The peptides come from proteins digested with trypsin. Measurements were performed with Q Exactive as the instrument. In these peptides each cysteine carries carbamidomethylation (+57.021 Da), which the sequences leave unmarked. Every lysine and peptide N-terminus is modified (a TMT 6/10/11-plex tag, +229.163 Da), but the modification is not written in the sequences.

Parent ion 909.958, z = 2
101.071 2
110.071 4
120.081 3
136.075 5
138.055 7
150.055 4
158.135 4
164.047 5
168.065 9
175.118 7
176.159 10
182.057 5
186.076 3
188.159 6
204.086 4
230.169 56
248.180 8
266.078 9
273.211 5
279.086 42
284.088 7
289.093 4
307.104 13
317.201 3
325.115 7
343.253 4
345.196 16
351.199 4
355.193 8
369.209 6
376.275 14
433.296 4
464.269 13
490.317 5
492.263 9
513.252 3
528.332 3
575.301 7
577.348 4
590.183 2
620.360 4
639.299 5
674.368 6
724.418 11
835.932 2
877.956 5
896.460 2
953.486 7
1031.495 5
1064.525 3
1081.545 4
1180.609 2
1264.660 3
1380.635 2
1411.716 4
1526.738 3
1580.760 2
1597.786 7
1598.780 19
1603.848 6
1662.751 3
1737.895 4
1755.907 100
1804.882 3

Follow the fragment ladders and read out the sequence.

The precursor's neutral mass is 1817.901 Da, given m/z 909.958 and charge 2+.

y-ion series, C-terminus onward, starting at 19.018 (water plus a proton):
y1 376.275: +357.257 = K(+229.16)
y2 490.317: +114.042 = N
y3 577.348: +87.031 = S
y4 724.418: +147.070 = F
y6 896.460: +172.042 = maybe D + G; order not shown
y7 953.486: +57.026 = G
y8 1081.545: +128.059 = Q
y9 1180.609: +99.064 = V
From the final y ion to the whole peptide (MH+): 638.30 = an unresolved gap

b ions, from the N-terminus, starting at a proton (1.007):
b1 345.196: +344.189 = D with the terminal +229.16
b2 492.263: +147.067 = F
b3 639.299: +147.036 = M(+15.99)

These singly charged ions give only part of the sequence: DFM(ox)VQG[172.042]FSNK.

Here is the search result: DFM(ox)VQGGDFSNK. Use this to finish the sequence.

GD accounts for the 172.042 gap (calc. 172.048).
Its calculated mass is 1817.902 Da, and the precursor gives 1817.901.

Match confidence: high, 99%
Ion assignments: 230.169 (tag ion), 345.196 (b1), 376.275 (y1), 464.269 (a2), 724.418 (y4), 492.263 (b2), 575.301 (b3-CH4SO), 953.486 (y7), 674.368 (b4-CH4SO), 490.317 (y2), 1031.495 (b8-CH4SO), 877.956 (parent-CH4SO(2+)), 639.299 (b3), 577.348 (y3), 1081.545 (y8), 1064.525 (y8-NH3), 317.201 (a1), 120.081 (imm F), 896.460 (y6), 101.071 (imm Q), 1180.609 (y9)